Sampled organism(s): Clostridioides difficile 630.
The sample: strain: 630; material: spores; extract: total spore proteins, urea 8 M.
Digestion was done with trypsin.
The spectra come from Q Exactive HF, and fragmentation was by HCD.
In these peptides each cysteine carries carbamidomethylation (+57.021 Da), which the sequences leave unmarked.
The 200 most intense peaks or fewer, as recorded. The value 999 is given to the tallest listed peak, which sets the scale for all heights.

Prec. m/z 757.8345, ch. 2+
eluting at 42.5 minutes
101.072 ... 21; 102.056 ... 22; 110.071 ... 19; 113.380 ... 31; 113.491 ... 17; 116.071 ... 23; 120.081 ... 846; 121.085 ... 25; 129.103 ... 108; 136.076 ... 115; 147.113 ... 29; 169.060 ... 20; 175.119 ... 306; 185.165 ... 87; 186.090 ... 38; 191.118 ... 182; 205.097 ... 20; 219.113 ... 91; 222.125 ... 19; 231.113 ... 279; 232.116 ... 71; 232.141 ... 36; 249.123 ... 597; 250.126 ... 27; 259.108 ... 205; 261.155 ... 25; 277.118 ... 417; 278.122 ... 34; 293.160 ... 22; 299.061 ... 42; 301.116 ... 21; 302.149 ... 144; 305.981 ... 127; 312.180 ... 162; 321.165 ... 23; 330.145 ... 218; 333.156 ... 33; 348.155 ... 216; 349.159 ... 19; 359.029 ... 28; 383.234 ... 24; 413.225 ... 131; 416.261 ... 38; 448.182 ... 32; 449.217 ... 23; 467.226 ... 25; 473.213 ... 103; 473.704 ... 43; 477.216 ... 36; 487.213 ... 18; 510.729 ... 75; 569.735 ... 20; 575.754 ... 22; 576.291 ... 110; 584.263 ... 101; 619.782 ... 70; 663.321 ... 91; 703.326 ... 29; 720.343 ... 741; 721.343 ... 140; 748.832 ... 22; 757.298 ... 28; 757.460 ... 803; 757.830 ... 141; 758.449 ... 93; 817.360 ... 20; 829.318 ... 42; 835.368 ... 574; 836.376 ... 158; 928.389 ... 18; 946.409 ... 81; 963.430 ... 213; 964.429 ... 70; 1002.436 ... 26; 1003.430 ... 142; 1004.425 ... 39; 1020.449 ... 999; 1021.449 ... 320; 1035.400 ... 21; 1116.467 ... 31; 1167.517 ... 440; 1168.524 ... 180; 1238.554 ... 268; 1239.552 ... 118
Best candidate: EFAFGQDGSYTHR
Certainty: high, 99%
Modifications: none
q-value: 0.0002
Taxon: Clostridioides difficile
Observed mass: 1513.654 Da
Order taken from the database: E1-F2
Peak labels:
y9	1020.449
Imm-F	120.081
y6	720.343
a2	249.123
y7	835.368
y10	1167.517
b2	277.118
y9 isotope	1021.449
y1	175.119
y11	1238.554
b3-H2O	330.145
b3	348.155
y8	963.430
b2-H2O	259.108
int. FA-CO	191.118
y10 isotope	1168.524
y2	312.180
y7 isotope	836.376
y9-NH3	1003.430
y6 isotope	721.343
y3	413.225
y11 isotope	1239.552
Imm-Y	136.076
y4	576.291
y8-H2O^2+	473.213
y10^2+	584.263
y5	663.321
int. FA	219.113
y8-NH3	946.409
y9^2+	510.729
y8 isotope	964.429
y11^2+	619.782
y8-NH3^2+	473.704
y9-NH3 isotope	1004.425
b4-H2O	477.216
b2 isotope	278.122
int. FGQ	333.156
int. FGQD	448.182
a2 isotope	250.126
y9-H2O	1002.436
Imm-F isotope	121.085
y10-NH3^2+	575.754
prec-H2O^2+	748.832
a1	102.056
int. GQD	301.116
Imm-Q	101.072
y7-H2O	817.360
int. FG	205.097
b3 isotope	349.159
Imm-H	110.071